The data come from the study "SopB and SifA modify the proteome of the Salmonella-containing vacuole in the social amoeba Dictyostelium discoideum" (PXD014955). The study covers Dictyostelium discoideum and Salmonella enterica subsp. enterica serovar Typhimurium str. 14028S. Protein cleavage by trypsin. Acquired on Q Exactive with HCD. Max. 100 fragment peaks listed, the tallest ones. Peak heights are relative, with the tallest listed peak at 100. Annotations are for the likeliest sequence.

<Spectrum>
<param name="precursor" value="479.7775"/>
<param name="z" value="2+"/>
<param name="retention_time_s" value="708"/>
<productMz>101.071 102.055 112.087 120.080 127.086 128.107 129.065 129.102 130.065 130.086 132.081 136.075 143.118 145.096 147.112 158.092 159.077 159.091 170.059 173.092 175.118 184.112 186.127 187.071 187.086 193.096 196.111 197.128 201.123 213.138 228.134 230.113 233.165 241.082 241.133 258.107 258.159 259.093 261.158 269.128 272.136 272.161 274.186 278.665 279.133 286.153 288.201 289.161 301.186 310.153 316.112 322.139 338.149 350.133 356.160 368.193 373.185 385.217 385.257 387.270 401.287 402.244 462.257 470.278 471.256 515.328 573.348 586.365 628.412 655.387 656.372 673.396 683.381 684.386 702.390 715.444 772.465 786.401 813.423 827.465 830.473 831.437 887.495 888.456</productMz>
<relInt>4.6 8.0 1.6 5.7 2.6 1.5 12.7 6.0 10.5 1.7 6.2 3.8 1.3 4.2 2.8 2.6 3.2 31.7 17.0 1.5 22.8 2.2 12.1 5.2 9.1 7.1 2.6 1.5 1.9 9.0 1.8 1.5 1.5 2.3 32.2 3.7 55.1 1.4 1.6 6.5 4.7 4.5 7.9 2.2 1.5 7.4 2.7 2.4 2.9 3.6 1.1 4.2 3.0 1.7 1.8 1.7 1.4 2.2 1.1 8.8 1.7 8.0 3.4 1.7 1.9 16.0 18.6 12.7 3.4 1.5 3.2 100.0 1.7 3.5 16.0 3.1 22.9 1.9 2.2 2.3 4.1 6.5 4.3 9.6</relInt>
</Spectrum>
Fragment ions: 175.12 y1+; 289.16 y2+; 402.24 y3+; 515.33 y4+; 586.37 y5+; 673.40 y6+; 772.47 y7+; 286.15 b2+; 373.19 b3+; 158.09 y1-NH3+; 272.14 y2-NH3+; 385.22 y3-NH3+; 655.39 y6-H2O+; 656.37 y6-NH3+; 258.16 a2+; 159.08 internal-SA; 228.13 internal-IN; 272.16 internal-SAI; 112.09 imm. R-NH3; 159.09 imm. W
Candidates: {"WVSAIINR": "confident"}
Precursor error: +0.9 ppm
Share of listed intensity explained: 49%
Backbone bonds with an ion: 7 of 7
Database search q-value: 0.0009
Protein: 4-aminobutyrate aminotransferase (gabT, Q55FI1)
Location: 117-124
Species: Dictyostelium discoideum
Residues whose order the peaks leave open: none